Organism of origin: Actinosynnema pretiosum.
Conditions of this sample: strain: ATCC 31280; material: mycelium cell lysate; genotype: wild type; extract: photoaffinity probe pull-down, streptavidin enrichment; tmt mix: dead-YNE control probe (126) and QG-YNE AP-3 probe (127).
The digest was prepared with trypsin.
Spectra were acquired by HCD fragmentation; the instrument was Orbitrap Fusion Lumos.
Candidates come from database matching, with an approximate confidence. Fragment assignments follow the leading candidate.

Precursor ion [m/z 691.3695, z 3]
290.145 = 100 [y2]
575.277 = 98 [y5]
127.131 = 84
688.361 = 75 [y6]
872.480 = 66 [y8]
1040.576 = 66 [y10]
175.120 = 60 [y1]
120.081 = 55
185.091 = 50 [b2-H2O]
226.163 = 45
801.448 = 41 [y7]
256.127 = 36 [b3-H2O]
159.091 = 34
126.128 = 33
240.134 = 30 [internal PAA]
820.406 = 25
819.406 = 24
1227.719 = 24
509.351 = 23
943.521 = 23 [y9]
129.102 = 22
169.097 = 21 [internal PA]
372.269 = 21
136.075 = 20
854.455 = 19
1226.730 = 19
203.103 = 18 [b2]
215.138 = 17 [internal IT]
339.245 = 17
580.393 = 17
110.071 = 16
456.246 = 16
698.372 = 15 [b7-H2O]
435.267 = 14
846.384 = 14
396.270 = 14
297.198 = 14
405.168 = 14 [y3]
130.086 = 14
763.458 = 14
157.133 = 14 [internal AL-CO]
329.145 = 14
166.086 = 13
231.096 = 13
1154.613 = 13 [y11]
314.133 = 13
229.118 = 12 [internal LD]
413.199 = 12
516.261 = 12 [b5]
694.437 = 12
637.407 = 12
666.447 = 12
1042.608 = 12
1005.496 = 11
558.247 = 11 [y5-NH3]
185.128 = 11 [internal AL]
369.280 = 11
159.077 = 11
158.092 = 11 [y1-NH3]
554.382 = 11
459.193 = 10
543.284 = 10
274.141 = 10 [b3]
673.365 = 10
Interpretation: TTALESITTNPAAILGLDDR
Assignment confidence: 0.99
Intensity explained: 51%
Backbone bonds with an ion: 13 of 19
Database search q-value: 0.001
Protein: Amidohydrolase (KCV87_17915, A0AA45L182)
Location: 324-343
Organism: Actinosynnema pretiosum
Neutral mass: 2071.087 Da